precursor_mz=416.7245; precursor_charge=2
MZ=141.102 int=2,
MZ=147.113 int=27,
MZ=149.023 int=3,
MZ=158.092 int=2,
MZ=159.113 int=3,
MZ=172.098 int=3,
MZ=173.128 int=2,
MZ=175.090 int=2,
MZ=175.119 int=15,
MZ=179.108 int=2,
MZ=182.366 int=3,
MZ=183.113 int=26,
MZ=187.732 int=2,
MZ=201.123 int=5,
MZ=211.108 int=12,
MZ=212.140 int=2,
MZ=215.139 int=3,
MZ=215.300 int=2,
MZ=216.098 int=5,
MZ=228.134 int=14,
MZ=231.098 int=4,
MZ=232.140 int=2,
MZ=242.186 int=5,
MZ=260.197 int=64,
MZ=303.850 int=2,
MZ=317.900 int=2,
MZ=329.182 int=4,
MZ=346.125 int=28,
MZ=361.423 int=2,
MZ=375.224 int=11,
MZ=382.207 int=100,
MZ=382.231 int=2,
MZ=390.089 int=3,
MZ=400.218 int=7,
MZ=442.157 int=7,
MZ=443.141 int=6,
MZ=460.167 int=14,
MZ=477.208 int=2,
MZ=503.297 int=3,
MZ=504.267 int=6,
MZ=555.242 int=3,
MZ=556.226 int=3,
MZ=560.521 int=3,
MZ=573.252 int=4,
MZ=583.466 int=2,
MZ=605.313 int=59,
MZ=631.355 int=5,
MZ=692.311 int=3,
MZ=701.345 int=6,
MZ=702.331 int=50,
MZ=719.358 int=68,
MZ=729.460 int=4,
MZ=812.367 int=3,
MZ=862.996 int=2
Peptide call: LNTEDIK
Estimated confidence: 99%
Formula: C35H61N9O14
Theoretical neutral mass: 831.4338 Da
Intensity explained: 62%
Bonds covered: 6 of 6
Protein match: ATP-citrate synthase (Acly, Q91V92)
Position in protein: 160-166
Species: Mus musculus
Observed mass: 831.434 Da
Order not fixed by the main ion series: none
Fragment annotation: 719.358 [y6+], 260.197 [y2+], 605.313 [y5+], 702.331 [y6-NH3+], 346.125 [TED internal], 147.113 [y1+], 228.134 [b2+], 460.167 [NTED internal], 211.108 [b2-NH3+], 375.224 [y3+], 504.267 [y4+], 701.345 [y6-H2O+], 216.098 [NT internal], 242.186 [y2-H2O+], 231.098 [TE internal], 573.252 [b5+], 329.182 [b3+], 556.226 [b5-NH3+], 555.242 [b5-H2O+]

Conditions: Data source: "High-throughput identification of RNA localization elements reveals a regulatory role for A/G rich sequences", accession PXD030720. The sample is from Mus musculus. The study identifies RNA sequence elements in mouse 3′ UTRs that direct transcripts to neurites, using a massively parallel reporter assay in neuronal cell lines. Proteins binding the identified localization elements were found by pull-down with desthiobiotinylated RNA probes from lysates of differentiated CAD or N2a cells, followed by LC-MS/MS. Sample conditions: material: RNA pull-down eluate from differentiated neuronal cell lysate; extract: desthiobiotinylated RNA affinity purification. The peptides result from digestion with trypsin. The instrument in this experiment was Q Exactive HF. Multiply charged fragments may be listed at their singly charged m/z, since the data were charge-deconvoluted.